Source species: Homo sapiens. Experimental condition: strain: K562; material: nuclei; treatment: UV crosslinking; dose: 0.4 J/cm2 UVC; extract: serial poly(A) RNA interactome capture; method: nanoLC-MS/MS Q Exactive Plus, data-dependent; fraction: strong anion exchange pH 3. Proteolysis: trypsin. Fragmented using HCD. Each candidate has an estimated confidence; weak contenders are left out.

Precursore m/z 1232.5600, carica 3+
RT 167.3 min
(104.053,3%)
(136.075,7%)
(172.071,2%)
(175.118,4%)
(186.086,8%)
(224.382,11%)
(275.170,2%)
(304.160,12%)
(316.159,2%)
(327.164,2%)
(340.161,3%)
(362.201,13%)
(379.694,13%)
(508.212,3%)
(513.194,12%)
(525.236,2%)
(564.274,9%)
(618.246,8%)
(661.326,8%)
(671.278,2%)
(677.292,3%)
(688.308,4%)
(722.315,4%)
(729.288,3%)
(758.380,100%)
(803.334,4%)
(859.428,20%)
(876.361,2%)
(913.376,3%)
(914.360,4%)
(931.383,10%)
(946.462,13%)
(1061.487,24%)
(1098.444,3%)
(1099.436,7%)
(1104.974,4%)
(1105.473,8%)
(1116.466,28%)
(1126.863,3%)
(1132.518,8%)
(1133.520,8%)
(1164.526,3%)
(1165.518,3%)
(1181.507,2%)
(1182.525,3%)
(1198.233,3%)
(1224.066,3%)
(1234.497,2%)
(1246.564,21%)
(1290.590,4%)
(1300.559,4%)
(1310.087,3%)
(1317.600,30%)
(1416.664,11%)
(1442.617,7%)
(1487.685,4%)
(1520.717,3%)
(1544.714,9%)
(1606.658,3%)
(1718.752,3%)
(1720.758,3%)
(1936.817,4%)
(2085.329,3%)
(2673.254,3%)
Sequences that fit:
1. GQPGNAYDGAGQPSAAYLSMSQGAVANAN(deam)STPPPYER 99%
Modifications: deamidation on N29 | Calculated monoisotopic mass: 3694.6594 Da | Share of listed intensity explained: 80% | Protein: RNA-binding protein 14 (RBM14, Q96PK6) | Neutral mass: 3694.658 Da | Stretches of unproven order: G1-Q2, P3-G4, N5-A6, G9-A10, G11-Q12, P13-S14, Y17-L18, S19-M20, S21-Q22, P34-Y35
Ions assigned: Imm-M at 104.053 | Imm-Y at 136.075 | int GN at 172.071 | y1 at 175.118 | b2 at 186.086 | y2 at 304.160 | int PSAA at 327.164 | b4 at 340.161 | y6^2+ at 379.694 | b6-17 at 508.212 | b6 at 525.236 | y4 at 564.274 | int PGNAYD at 618.246 | y5 at 661.326 | b7-17 at 671.278 | b7 at 688.308 | y6 at 758.380 | b8 at 803.334 | y7 at 859.428 | b10-18 at 913.376 | b10-17 at 914.360 | b10 at 931.383 | y8 at 946.462 | y9 at 1061.487 | b12-18 at 1098.444 | b12-17 at 1099.436 | b12 at 1116.466 | y10 at 1132.518 | y10 isotope at 1133.520 | y11 at 1246.564 | y25^2+ at 1290.590 | b14 at 1300.559 | y12 at 1317.600 | y13 at 1416.664 | b16 at 1442.617 | y14 at 1487.685 | y15 at 1544.714 | b18 at 1718.752 | b20 at 1936.817